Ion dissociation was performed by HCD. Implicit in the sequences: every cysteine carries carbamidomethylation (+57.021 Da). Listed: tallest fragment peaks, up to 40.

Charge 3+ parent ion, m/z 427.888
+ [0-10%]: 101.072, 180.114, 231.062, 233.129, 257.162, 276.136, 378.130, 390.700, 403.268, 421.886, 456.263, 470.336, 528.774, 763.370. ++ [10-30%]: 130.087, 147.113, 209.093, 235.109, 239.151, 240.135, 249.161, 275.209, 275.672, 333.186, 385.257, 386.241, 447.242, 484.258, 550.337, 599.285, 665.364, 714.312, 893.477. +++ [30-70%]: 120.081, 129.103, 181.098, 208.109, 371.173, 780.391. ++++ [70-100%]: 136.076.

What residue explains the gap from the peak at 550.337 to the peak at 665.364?
The observed gap, 115.027, agrees with the residue mass of aspartate (D), 115.027.

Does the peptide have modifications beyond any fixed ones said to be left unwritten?
Modifications to report: none.

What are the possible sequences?
QPYLDDFQKK
Estimated probability: 0.99

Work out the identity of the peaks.
101.072 -> a1; 120.081 -> imm F; 129.103 -> y1-H2O; 130.087 -> y1-NH3; 136.076 -> imm Y; 147.113 -> y1; 208.109 -> b2-H2O; 209.093 -> b2-NH3; 231.062 -> internal-DD; 257.162 -> internal-QK; 275.209 -> y2; 275.672 -> y4^2+; 276.136 -> internal-FQ; 333.186 -> y5^2+; 371.173 -> b3-H2O; 378.130 -> internal-DDF; 385.257 -> y3-H2O; 386.241 -> y3-NH3; 390.700 -> y6^2+; 403.268 -> y3; 421.886 -> p-H2O^3+; 447.242 -> y7^2+; 484.258 -> b4-H2O; 528.774 -> y8^2+; 550.337 -> y4; 599.285 -> b5-H2O; 665.364 -> y5; 714.312 -> b6-H2O; 763.370 -> y6-NH3; 780.391 -> y6; 893.477 -> y7

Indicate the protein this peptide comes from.
Apolipoprotein A-I (APOA1, P02647), residues 122 to 131.

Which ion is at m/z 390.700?
m/z 390.700: y6^2+, the last 6 residues (DDFQKK), charge 2+.